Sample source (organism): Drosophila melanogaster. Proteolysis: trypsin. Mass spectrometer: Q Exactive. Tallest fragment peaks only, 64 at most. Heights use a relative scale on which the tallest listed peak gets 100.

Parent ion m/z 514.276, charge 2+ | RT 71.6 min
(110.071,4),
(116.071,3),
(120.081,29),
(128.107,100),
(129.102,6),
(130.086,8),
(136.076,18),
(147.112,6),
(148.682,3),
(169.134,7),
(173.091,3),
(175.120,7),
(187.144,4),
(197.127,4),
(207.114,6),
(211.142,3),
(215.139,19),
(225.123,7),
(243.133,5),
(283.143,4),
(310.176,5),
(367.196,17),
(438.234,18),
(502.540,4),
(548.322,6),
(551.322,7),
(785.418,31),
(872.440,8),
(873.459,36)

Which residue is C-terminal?
Lysine, symbol K.

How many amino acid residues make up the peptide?
The peptide is 8 residues long.

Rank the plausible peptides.
EIFSQIYK
Chance of being right: 95%

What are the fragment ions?
y1 = 147.112 | y2 = 310.176 | y4 = 551.322 | y6 = 785.418 | b2 = 243.133 | y1-H2O = 129.102 | y1-NH3 = 130.086 | b2-H2O = 225.123 | a2 = 215.139 | imm(F) = 120.081 | imm(Y) = 136.076

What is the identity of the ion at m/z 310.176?
At m/z 310.176: y2, corresponding to the last 2 residues (YK), charge 1+.

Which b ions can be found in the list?
b2.

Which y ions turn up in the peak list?
y1, y2, y4 and y6.